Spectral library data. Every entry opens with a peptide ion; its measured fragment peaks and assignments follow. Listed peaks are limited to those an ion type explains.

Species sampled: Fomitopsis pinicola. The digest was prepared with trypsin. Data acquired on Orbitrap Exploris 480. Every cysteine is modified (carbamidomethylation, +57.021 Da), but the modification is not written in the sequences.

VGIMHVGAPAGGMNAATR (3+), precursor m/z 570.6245
<peaks>
129.102;37 "a2"
175.120;38 "y1"
347.206;27 "y3"
418.240;28 "y4"
532.283;81 "y5"
637.348;28 "b6"
737.411;17 "a8"
765.408;90 "b8"
777.376;100 "y8"
848.412;62 "y9"
945.467;19 "y10"
1047.550;22 "b12"
</peaks>
P(correct): 0.99

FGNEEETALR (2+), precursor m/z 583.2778
<peaks>
120.081;100 "Imm-F"
175.120;21 "y1"
205.097;19 "b2"
288.205;8 "y2"
319.139;7 "b3"
359.238;7 "y3"
460.292;18 "y4"
589.332;25 "y5"
718.377;31 "y6"
847.420;22 "y7"
944.449;8 "y8-NH3"
961.465;14 "y8"
1018.475;37 "y9"
</peaks>
P(correct): 0.99